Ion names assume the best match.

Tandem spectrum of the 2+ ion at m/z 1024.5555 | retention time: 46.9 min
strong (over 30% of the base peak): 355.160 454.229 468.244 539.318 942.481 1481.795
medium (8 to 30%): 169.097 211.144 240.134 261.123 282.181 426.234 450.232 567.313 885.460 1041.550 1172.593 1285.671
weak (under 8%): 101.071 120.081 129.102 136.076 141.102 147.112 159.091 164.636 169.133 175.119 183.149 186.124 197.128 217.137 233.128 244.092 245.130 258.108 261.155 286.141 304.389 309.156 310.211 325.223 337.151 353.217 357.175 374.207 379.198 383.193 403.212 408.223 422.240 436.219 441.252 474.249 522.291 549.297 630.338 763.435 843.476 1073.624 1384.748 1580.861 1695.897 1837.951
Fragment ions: none made
Matches: unidentified
Observed mass: 2047.096 Da

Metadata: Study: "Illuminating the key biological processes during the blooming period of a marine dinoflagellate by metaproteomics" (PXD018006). Source species: Prorocentrum donghaiense. Recorded for this sample: material: cells (field phytoplankton); setting: coastal sea, dinoflagellate bloom area; extract: tryptic peptides, high-pH reversed-phase fraction. Digestion of the proteins employed trypsin. Run on Q Exactive HF, fragmented with HCD.